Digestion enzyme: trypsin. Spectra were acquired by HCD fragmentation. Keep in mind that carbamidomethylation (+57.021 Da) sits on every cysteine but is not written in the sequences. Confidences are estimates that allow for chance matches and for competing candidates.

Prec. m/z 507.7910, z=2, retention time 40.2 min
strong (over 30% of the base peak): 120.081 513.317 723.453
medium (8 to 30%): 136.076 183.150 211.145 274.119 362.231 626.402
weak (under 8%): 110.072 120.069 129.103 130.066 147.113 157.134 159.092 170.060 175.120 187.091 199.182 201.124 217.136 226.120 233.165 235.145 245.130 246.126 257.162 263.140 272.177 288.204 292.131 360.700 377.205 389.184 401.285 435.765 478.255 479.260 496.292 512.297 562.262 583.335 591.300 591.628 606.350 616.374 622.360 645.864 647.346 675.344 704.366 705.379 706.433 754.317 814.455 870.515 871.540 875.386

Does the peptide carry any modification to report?
No modification to report.

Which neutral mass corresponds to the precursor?
Computed: 1013.567 Da. Method: (m/z − 1.00728) × 2.

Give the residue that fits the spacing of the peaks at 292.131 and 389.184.
The interval measures 97.053 and matches proline (P), residue mass 97.053.

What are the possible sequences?
1. GSFPLPQLR: near certain, 99%

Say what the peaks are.
175.120 is y1 +R | 288.204 is y2 +L | 513.317 is y4 +PQ | 257.162 is y4^2 | 626.402 is y5 +L | 723.453 is y6 +P | 362.231 is y6^2 | 870.515 is y7 +F | 435.765 is y7^2 | 292.131 is b3 +GSF | 389.184 is b4 +P | 496.292 is y4-NH3 | 706.433 is y6-NH3 | 274.119 is b3-H2O | 183.150 is int PL-CO | 211.145 is int PL | 217.136 is int FP-CO | 226.120 is int PQ | 245.130 is int FP | 120.081 is Imm-F

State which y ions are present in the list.
y1, y2, y4, y5, y6 and y7.

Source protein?
Protein PRRC2B (PRRC2B, Q5JSZ5), residues 301 to 309.